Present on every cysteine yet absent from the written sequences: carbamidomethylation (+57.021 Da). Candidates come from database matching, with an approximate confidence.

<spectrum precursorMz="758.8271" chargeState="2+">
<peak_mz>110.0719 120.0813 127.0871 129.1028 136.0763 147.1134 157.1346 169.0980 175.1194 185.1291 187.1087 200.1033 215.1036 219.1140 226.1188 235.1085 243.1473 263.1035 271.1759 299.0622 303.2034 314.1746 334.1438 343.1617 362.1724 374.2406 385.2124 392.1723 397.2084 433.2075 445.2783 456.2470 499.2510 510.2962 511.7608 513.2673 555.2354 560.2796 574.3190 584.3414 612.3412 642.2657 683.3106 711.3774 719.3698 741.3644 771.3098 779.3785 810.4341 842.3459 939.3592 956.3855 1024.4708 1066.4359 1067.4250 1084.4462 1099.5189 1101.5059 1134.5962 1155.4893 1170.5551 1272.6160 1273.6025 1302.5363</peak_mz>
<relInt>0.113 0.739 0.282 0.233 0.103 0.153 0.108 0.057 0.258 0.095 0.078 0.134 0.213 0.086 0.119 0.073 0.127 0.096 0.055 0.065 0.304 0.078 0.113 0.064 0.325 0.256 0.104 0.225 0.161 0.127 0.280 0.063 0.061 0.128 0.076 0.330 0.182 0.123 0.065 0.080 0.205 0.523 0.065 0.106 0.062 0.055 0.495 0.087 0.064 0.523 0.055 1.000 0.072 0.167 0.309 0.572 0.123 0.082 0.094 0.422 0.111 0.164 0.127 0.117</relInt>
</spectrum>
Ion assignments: 120.08 imm F, 136.08 imm Y, 175.12 y1, 187.11 a2, 200.10 internal-AQ, 215.10 b2, 219.11 internal-FA, 235.11 internal-DF-CO, 263.10 internal-DF, 362.17 b3, 392.17 y3, 433.21 b4, 555.24 y4, 642.27 y5, 771.31 y6, 842.35 y7, 939.36 y8-NH3, 956.39 y8, 1066.44 y9-H2O, 1067.43 y9-NH3, 1084.45 y9, 1155.49 y10, 1302.54 y11
Matches:
1. VDFAQNAESYGCR (99%)
Elemental formula: C63H93N19O23S
Precursor mass error: -1.1 ppm
Backbone bonds with an ion: 10 of 12
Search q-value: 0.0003
Protein: 3D-(3,5/4)-trihydroxycyclohexane-1,2-dione acylhydrolase (Decyclizing) (iolD, A0A7H8UE90)
Organism: Enterobacter cloacae
Neutral mass: 1515.640 Da

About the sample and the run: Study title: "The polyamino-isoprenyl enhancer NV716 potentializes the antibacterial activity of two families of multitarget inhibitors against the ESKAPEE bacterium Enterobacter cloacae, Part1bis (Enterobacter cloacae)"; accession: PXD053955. This one is from Enterobacter cloacae. The proteins had been digested by trypsin. What were the spectra measured on? Q Exactive Plus. Fragment peaks have been charge-reduced to 1+ wherever their charge could be determined.